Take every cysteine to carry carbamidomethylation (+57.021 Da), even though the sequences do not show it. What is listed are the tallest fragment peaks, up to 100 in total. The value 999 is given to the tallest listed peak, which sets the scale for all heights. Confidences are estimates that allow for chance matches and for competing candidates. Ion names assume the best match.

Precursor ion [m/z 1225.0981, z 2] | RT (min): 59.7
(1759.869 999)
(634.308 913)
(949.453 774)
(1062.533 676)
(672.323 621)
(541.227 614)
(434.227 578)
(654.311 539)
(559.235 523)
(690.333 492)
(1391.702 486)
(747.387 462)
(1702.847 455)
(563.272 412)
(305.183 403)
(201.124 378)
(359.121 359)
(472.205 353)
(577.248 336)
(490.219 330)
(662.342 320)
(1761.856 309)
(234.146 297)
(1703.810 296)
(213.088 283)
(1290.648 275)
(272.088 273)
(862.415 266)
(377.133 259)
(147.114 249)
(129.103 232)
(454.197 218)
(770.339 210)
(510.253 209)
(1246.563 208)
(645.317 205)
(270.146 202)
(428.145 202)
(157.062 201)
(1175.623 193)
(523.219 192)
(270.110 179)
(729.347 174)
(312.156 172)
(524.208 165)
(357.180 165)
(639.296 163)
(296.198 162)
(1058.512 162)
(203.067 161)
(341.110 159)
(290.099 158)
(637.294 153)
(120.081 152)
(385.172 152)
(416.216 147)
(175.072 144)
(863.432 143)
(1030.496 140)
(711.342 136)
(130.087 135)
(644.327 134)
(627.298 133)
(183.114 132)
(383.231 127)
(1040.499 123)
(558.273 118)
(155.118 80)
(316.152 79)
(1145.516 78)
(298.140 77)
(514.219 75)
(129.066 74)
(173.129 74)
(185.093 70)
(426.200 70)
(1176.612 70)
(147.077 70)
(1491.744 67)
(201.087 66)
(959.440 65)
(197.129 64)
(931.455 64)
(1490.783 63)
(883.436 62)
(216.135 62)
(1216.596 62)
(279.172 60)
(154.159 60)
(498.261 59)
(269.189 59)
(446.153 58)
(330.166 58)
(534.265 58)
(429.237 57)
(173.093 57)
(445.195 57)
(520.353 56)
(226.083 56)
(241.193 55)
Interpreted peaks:
| m/z | ion |
|---|---|
| 147.114 | y1 |
| 234.146 | y2 |
| 305.183 | y3 |
| 434.227 | y4 |
| 563.272 | y5 |
| 634.308 | y6 |
| 747.387 | y7 |
| 862.415 | y8 |
| 949.453 | y9 |
| 1062.533 | y10 |
| 1175.623 | y11 |
| 1290.648 | y12 |
| 1391.702 | y13 |
| 1490.783 | y14 |
| 1702.847 | y16 |
| 1759.869 | y17 |
| 201.124 | b2 |
| 490.219 | b5 |
| 577.248 | b6 |
| 690.333 | b7 |
| 959.440 | b10 |
| 1058.512 | b11 |
| 129.103 | y1-18 |
| 130.087 | y1-17 |
| 216.135 | y2-18 |
| 416.216 | y4-18 |
| 183.114 | b2-18 |
| 270.146 | b3-18 |
| 357.180 | b4-18 |
| 472.205 | b5-18 |
| 559.235 | b6-18 |
| 672.323 | b7-18 |
| 729.347 | b8-18 |
| 1040.499 | b11-18 |
| 173.129 | a2 |
| 662.342 | a7 |
| 1216.596 | p-17^2+ |
| 147.077 | SS-28 internal |
| 157.062 | SS-18 internal |
| 173.093 | AE-28 internal |
| 175.072 | SS internal |
| 185.093 | PD-28 internal |
| 201.087 | AE internal |
| 203.067 | SD internal |
| 213.088 | PD internal |
| 270.110 | GPD internal |
| 272.088 | SSD-18 internal |
| 290.099 | SSD internal |
| 298.140 | DSI-18 internal |
| 312.156 | PDV internal |
| 316.152 | DSI internal |
| 330.166 | TDI internal |
| 377.133 | SSSD internal |
| 429.237 | VTDI internal |
Possible identities: {"LSSSDSIGPDVTDILSDIAEEASK": "firm, 99%"}
Modifications: none; Error: +2.5 ppm; Source protein: Mediator of RNA polymerase II transcription subunit 1 (MED1, Q15648); Protein's organism: Homo sapiens; Measured neutral mass: 2448.182 Da; Residues whose order the peaks leave open: L1-S2, S3-D5, P9-D10

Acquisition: Sample: Homo sapiens. Proteolysis: trypsin. Ion dissociation was performed by HCD.